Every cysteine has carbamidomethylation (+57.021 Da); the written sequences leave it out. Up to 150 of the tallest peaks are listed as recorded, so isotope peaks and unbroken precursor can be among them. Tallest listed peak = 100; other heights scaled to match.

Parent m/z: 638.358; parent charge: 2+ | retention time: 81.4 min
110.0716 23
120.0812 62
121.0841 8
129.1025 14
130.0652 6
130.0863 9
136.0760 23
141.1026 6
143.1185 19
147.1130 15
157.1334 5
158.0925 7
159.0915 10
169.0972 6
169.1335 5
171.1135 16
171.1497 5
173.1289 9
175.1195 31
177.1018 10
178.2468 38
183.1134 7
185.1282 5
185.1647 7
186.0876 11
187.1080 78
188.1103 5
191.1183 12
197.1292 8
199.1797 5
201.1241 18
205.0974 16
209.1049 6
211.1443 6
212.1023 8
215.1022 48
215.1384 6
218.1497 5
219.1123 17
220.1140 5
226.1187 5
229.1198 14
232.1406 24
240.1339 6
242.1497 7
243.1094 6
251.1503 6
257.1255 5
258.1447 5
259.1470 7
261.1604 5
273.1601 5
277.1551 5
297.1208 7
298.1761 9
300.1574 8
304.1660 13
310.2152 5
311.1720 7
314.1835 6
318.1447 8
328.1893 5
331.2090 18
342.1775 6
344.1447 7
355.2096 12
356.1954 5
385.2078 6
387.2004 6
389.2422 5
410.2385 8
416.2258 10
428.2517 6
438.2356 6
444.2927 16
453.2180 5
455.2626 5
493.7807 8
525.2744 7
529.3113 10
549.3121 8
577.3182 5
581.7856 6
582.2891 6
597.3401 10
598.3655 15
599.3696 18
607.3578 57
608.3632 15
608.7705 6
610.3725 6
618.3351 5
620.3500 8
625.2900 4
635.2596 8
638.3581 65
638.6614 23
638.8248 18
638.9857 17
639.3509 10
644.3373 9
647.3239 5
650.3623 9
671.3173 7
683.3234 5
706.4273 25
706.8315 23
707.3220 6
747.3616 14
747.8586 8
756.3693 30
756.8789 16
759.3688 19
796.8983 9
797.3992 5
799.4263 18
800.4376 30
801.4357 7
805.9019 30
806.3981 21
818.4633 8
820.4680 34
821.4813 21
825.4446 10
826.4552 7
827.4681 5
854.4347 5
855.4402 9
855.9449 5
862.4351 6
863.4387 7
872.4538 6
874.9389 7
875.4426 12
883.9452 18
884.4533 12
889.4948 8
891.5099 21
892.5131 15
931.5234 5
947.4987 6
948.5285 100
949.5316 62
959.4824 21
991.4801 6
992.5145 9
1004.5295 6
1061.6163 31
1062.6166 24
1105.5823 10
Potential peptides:
* DVLGANVYIVGR (almost certain, 99%)
Explained intensity: 37% | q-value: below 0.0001
Annotation: 136.08 [immonium Y] | 158.09 [y1-NH3+] | 175.12 [y1+] | 187.11 [a2+] | 188.11 [a2+ isotope] | 215.10 [b2+] | 232.14 [y2+] | 242.15 [internal LGA] | 243.11 [internal GAN] | 314.18 [y3-NH3+] | 328.19 [b3+] | 331.21 [y3+] | 342.18 [internal GANV] | 356.20 [internal LGAN] | 385.21 [b4+] | 438.24 [b5-H2O+] | 444.29 [y4+] | 607.36 [y5+] | 608.36 [y5+ isotope] | 638.36 [precursor++] | 706.43 [y6+] | 820.47 [y7+] | 891.51 [y8+] | 892.51 [y8+ isotope] | 948.53 [y9+] | 949.53 [y9+ isotope] | 1061.62 [y10+] | 1062.62 [y10+ isotope]

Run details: Derived from Moorella thermoacetica ATCC 39073. Sample details: strain: ATCC 39073. Digested with trypsin. Instrument: Orbitrap Fusion Lumos (fragmentation by HCD).